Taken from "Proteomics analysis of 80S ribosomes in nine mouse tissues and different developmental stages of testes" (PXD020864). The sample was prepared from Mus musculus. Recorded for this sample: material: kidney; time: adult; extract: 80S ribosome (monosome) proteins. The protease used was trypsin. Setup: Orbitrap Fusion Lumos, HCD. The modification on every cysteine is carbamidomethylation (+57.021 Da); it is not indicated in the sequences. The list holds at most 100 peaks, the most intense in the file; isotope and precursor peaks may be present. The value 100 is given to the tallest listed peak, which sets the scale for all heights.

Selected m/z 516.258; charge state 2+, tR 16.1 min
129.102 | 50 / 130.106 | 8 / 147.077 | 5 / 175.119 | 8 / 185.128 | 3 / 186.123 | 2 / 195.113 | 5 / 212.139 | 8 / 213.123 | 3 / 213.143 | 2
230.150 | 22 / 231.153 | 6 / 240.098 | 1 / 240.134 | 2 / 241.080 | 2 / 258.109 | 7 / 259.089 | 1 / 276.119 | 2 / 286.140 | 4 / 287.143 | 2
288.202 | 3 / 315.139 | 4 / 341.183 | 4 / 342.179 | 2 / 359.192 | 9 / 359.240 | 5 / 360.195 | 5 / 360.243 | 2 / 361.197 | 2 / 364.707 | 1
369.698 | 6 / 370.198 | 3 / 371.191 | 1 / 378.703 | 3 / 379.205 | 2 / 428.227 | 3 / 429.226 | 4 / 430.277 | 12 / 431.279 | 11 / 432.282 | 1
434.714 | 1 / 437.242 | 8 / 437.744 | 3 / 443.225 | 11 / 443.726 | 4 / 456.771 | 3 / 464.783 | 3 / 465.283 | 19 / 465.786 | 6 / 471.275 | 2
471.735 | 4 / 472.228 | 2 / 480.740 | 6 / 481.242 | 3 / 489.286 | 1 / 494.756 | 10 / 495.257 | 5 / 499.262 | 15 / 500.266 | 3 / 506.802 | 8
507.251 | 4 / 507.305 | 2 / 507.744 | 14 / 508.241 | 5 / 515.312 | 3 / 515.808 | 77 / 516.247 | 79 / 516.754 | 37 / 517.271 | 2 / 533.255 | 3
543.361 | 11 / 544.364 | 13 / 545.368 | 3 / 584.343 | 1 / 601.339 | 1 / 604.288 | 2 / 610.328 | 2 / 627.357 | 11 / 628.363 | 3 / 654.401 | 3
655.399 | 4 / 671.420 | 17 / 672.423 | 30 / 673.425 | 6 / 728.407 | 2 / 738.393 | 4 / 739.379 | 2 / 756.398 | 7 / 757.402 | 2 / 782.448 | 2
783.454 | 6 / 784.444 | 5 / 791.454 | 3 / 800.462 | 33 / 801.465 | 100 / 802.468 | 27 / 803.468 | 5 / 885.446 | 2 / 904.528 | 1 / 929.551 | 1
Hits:
1. [Carbamyl]-DRIAKEEGA (85%)
PTMs: carbamylation on the N-terminus | Calculated monoisotopic mass: 1030.5043 Da | Share of listed intensity explained: 17% | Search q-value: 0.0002 | Protein: Large ribosomal subunit protein uL3 (Rpl3, P27659) | Protein positions: 395-403 | Protein's organism: Mus musculus
Peak annotations: y(2) at 147.077 | y(3)-H2O at 258.109 | y(3) at 276.119 | b(2) at 315.139 | y(7)(2+) at 359.192 | b(6)-H2O(2+) at 369.698 | b(6)-H2O(2+) isotope at 370.198 | b(6)(2+) at 378.703 | b(6)(2+) isotope at 379.205 | b(3) at 428.227 | b(7)-NH3(2+) at 434.714 | y(8)(2+) at 437.242 | y(8)(2+) isotope at 437.744 | b(7)(2+) at 443.225 | b(7)(2+) isotope at 443.726 | b(8)(2+) at 471.735 | b(4) at 499.262 | b(4) isotope at 500.266 | prec-H2O(2+) at 507.251 | prec-NH3(2+) at 507.744 | y(5) at 533.255 | y(6) at 604.288 | b(5)-NH3 at 610.328 | b(5) at 627.357 | b(5) isotope at 628.363 | a(6) at 728.407 | b(6)-H2O at 738.393 | b(6)-NH3 at 739.379 | b(6) at 756.398 | b(6) isotope at 757.402 | b(7) at 885.446